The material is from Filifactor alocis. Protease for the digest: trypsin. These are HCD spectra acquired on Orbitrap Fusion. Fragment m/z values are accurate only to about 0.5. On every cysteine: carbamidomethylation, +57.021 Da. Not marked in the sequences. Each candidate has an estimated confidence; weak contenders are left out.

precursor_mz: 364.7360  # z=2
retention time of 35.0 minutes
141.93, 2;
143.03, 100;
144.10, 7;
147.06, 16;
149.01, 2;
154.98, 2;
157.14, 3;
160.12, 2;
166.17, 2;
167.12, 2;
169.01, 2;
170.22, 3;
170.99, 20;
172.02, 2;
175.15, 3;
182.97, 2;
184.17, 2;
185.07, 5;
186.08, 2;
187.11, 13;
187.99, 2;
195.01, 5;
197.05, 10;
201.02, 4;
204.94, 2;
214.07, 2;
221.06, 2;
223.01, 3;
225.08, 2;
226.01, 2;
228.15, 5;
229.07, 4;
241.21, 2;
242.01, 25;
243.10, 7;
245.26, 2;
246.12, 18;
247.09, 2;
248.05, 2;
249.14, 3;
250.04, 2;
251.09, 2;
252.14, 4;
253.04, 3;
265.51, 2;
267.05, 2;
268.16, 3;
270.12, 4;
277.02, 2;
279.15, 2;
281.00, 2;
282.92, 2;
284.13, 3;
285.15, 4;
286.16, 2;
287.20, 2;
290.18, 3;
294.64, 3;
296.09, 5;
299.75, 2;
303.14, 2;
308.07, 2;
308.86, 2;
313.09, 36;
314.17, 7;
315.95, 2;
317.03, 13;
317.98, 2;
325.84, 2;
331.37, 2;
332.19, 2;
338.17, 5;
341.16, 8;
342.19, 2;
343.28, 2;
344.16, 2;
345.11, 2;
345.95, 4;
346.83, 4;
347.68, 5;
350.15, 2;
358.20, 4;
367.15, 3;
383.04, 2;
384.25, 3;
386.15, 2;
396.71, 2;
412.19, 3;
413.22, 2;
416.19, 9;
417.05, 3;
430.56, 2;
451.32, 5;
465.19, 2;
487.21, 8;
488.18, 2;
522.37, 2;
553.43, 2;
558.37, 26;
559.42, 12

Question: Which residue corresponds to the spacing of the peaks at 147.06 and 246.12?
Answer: A gap of 99.06 fits valine (V), residue mass 99.07.

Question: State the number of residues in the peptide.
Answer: It has 8 residues.

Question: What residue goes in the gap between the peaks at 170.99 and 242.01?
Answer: The peaks are 71.02 apart, matching alanine (A) with residue mass 71.04.

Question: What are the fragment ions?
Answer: 147.06 (y(1) +K), 246.12 (y(2) +V), 317.03 (y(3) +A), 416.19 (y(4) +V), 487.21 (y(5) +A), 558.37 (y(6) +A), 170.99 (b(2) +GI), 242.01 (b(3) +A), 313.09 (b(4) +A), 412.19 (b(5) +V), 465.19 (b(6)-18), 143.03 (a(2)), 417.05 (y(4) iso1), 488.18 (y(5) iso1), 559.42 (y(6) iso1)

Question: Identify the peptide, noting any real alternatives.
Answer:
#1 GIAAVAVK [confident]

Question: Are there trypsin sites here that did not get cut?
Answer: None were missed.

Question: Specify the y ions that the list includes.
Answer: y1, y2, y3, y4, y5 and y6.

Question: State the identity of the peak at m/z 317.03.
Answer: Identity of m/z 317.03: y(3) - the last 3 residues (AVK), charge 1+.

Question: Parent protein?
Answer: Malate/L-sulfolactate dehydrogenase (mdh, D6GQH2), residues 105 to 112.